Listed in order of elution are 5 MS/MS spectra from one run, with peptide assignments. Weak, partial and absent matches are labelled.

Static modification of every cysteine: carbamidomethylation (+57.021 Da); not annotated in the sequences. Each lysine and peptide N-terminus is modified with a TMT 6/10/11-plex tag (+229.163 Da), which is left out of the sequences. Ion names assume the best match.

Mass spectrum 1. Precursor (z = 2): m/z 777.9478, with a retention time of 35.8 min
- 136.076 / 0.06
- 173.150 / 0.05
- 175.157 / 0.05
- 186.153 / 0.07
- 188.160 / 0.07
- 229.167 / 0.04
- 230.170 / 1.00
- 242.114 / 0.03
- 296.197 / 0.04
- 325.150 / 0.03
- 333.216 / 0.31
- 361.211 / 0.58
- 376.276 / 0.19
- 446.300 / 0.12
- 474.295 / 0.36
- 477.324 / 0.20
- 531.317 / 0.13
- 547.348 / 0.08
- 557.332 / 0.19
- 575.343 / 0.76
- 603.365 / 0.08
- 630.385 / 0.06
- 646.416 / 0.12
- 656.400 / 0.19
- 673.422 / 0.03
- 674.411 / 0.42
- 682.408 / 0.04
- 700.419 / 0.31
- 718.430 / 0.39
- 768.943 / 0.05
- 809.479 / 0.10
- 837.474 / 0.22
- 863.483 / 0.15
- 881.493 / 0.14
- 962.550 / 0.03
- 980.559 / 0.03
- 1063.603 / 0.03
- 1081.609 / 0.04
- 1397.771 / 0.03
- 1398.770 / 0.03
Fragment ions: y1 +K (376.276), y2 +T (477.324), y4 +P[Oxidation]Q (718.430), y5 +Y (881.493), y6 +V (980.559), y7 +T (1081.609), b1 +M (361.211), b2 +L (474.295), b3 +T (575.343), b4 +V (674.411), b5 +Y (837.474), y4-H2O (700.419), y5-H2O (863.483), y6-H2O (962.550), y7-H2O (1063.603), b3-H2O (557.332), b4-H2O (656.400), a1 (333.216), a2 (446.300), a3 (547.348), a4 (646.416), a5 (809.479), parent-H2O++ (768.943), internal P[Oxidation]Q (242.114), Imm-Y (136.076), whole tag (230.170)
Ranking:
1) MLTVYP[Oxidation]QTK | 60%

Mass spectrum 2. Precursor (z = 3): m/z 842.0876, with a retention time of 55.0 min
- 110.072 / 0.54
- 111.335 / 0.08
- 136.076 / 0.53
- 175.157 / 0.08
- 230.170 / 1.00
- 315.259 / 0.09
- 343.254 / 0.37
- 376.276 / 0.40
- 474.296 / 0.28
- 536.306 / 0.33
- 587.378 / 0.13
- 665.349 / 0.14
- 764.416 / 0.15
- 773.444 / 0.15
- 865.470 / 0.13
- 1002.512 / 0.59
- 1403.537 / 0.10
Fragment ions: y1 +K (376.276), y2 +C (536.306), y3 +E (665.349), y4 +V (764.416), y5 +T (865.470), b1 +L (343.254), b2 +M (474.296), b3 +L (587.378), b5 +GE (773.444), b7 +ND (1002.512), a1 (315.259), Imm-H (110.072), Imm-Y (136.076), whole tag (230.170)
Ranking:
1) LMLGENDYNIEHTVECK picked at isotope +1 | 90%
2) LMLGENDYN[Deamidated]IEHTVECK | 5%
Modifications: only the fixed ones; Order not shown by the fragments: G4-E5, N6-D7, Y8-H12

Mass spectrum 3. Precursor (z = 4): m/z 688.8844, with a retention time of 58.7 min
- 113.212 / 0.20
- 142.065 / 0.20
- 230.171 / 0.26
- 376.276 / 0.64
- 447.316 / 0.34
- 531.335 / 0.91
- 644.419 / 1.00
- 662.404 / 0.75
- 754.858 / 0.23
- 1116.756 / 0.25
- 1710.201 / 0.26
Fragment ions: y1 +K (376.276), y2 +A (447.316), y5 +SGA (662.404), b3 +TIS (531.335), b4 +L (644.419), whole tag (230.171)
Ranking:
1) TISLPLEVSSQTSSSATVASGAAK picked at isotope +2 | 60%

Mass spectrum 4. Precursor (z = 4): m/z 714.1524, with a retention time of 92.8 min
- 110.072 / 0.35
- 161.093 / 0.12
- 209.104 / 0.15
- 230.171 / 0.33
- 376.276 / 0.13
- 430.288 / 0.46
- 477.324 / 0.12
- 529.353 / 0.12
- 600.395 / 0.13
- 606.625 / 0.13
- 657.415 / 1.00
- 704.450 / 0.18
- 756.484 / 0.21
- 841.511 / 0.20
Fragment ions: y1 +K (376.276), y2 +T (477.324), y4 +QV (704.450), y5 +H (841.511), b2 +IS (430.288), b3 +V (529.353), b4 +A (600.395), b5 +G (657.415), b6 +V (756.484), internal AH (209.104), Imm-H (110.072), whole tag (230.171)
Ranking:
1) ISVAGVTSGNVEYLAHAIHQVTK picked at isotope +1 | 85%
2) ISVAGVTSGN[Deamidated]VEYLAHAIHQVTK | 5%
Modifications: only the fixed ones; Order not shown by the fragments: I1-S2, T7-I18, Q20-V21

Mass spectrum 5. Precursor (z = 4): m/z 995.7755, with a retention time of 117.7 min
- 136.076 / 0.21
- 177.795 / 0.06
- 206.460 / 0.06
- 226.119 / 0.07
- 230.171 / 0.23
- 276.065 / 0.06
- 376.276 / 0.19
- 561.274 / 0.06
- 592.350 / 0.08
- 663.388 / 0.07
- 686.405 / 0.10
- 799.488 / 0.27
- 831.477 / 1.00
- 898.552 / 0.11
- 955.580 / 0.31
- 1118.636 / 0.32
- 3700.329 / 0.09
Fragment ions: y1 +K (376.276), y3 +SE (592.350), y4 +A (663.388), y6 +PA (831.477), b5 (686.405), b6 +I (799.488), b7 +V (898.552), b8 +G (955.580), b9 +Y (1118.636), internal PGA (226.119), internal CD (276.065), Imm-Y (136.076), whole tag (230.171)
Ranking:
1) LANGTIVGYPGATAYEGNILEAECDILIPAASEK picked at isotope +1 | 85%
Modifications: only the fixed ones; Order not shown by the fragments: L1-T5, P10-I28, P29-A30, S32-E33

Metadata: The specimen is from Danio rerio. Zebrafish were exposed for 21 days to the aromatase inhibitor fadrozole at 0, 0.1, 1 and 10 µg/L in a fish short-term reproduction assay to link aromatase inhibition with reproductive effects. Liver and gonad proteomes of each sex were quantified by TMT-6plex, with the dose groups and replicates pooled into one multiplexed run per tissue. Protease: trypsin. Data acquired on Q Exactive.